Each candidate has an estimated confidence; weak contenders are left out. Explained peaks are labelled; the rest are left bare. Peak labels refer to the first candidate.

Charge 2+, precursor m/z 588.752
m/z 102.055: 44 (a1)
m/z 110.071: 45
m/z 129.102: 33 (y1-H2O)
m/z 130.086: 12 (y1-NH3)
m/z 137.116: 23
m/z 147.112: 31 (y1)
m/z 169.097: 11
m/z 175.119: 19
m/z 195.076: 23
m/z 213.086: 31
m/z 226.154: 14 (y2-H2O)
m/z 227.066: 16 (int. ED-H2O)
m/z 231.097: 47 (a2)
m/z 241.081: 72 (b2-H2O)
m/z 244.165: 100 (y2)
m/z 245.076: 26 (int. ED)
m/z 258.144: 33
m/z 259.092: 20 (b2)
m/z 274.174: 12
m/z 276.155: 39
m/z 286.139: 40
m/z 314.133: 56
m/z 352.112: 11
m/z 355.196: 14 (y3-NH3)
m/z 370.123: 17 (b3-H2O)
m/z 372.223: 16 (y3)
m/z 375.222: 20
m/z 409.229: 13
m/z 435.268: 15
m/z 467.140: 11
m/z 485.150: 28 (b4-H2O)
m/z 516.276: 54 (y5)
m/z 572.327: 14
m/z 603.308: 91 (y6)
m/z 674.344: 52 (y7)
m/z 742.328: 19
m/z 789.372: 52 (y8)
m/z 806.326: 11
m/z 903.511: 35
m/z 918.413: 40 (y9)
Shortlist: {"EEEDASGSQPK": "99%"}
PTMs: none | Explained intensity: 62% | Bonds covered: 8 of 10 | Protein: Origin recognition complex subunit 3 (ORC3, Q9UBD5) | Residues: 509-519 | Taxon: Homo sapiens

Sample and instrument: The origin of the sample is Homo sapiens. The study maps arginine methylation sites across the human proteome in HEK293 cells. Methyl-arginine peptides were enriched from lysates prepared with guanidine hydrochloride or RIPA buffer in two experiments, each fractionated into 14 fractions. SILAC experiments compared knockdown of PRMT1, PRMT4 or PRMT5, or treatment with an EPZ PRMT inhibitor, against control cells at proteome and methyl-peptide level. Experimental condition: strain: HEK293; material: cells; extract: total proteome; method: SILAC labelling; fraction: 04. Peptides were produced with trypsin as the protease. Note that fragmentation was by HCD.